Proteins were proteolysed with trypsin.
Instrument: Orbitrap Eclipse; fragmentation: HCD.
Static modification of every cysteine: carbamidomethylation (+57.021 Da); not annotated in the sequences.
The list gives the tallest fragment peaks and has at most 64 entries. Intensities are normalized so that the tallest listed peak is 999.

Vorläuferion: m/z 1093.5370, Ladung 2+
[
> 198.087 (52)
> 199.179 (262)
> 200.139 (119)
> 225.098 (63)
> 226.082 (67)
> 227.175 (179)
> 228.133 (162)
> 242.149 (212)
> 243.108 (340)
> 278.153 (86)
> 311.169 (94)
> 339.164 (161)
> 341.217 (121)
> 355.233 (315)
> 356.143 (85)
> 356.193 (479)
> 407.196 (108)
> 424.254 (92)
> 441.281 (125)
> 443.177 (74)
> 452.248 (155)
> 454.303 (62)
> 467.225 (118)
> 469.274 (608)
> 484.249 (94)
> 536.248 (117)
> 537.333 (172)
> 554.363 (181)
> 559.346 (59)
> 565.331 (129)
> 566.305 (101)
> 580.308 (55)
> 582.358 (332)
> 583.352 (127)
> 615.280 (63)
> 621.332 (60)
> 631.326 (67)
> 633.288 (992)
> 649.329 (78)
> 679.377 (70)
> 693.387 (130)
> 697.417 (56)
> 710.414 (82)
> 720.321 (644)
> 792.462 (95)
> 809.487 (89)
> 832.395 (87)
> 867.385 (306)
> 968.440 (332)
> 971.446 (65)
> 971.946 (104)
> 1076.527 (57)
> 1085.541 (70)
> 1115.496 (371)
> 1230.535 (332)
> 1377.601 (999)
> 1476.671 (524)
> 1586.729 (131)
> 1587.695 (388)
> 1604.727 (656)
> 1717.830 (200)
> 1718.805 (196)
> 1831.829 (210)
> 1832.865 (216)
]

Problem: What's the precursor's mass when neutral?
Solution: 2185.059 Da; that is (m/z − 1.00728) times 2.

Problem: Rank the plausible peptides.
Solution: ILQNIQVFDFTFSPEEMK (0.99)

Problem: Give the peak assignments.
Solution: 199.179 a2+, 200.139 int NI-CO, 227.175 b2+, 228.133 int NI, 242.149 int LQ, 243.108 int QN, 278.153 y2+, 341.217 int IQV, 355.233 b3+, 356.143 int PEE, 356.193 int LQN, 407.196 y3+, 441.281 a4+, 443.177 int SPEE, 452.248 b4-NH3+, 469.274 b4+, 484.249 int QNIQ, 554.363 a5+, 565.331 b5-NH3+, 582.358 b5+, 615.280 y5-H2O+, 633.288 y5+, 693.387 b6-NH3+, 710.414 b6+, 720.321 y6+, 792.462 b7-NH3+, 809.487 b7+, 867.385 y7+, 968.440 y8+, 971.446 y16-H2O++, 971.946 y16-NH3++, 1115.496 y9+, 1230.535 y10+, 1377.601 y11+, 1476.671 y12+, 1586.729 y13-H2O+, 1587.695 y13-NH3+, 1604.727 y13+, 1717.830 y14+, 1831.829 y15+

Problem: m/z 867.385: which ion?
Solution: The identity of the m/z 867.385 peak is y7+: the last 7 residues (FSPEEMK), charge 1+.

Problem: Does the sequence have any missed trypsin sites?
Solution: No, none.

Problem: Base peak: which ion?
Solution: m/z 1377.601 is assigned as y11+, that is, the last 11 residues (FDFTFSPEEMK), charge 1+.